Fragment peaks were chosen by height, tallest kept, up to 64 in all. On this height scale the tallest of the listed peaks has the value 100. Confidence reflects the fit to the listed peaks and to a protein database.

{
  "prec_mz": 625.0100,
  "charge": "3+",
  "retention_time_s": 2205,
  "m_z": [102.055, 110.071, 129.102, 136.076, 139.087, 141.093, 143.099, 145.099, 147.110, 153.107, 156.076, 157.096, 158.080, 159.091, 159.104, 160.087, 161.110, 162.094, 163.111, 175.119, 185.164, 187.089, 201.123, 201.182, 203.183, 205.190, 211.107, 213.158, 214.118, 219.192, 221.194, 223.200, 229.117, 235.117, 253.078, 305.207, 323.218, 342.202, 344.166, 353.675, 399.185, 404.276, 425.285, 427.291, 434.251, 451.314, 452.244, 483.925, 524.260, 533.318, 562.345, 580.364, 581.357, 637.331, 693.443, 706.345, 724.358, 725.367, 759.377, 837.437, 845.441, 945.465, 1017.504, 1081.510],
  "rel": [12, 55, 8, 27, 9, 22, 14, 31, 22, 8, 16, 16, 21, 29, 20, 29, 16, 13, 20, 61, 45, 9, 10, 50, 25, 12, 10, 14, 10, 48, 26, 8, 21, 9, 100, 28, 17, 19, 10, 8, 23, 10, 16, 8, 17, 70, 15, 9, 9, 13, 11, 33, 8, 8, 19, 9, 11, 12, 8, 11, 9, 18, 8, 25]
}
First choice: (itraq8)-M(ox)QGSIEDVIEK(itraq8)
Confidence: 99%
Alternatives: n/a
PTMs: an iTRAQ 8-plex tag on the N-terminus, oxidation on M1 and an iTRAQ 8-plex tag on K11; Molecular formula: C66[13C]14H137N19[15N]2O27S; Error: -2.2 ppm; Share of listed intensity explained: 17%; Backbone bonds with an ion: 8 of 10
Fragment assignments: 102.055 = imm(E) | 451.314 = y1 | 452.244 = b1 | 562.345 = y2-H2O | 580.364 = y2 | 637.331 = b3 | 693.443 = y3 | 706.345 = b4-H2O | 724.358 = b4 | 837.437 = b5 | 1081.510 = b7

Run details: organism=Penaeus vannamei. Sample conditions: material: hepatopancreas; treatment: white spot syndrome virus infection; time: 12 h post infection. Enzyme: trypsin. Instrument | Q Exactive HF.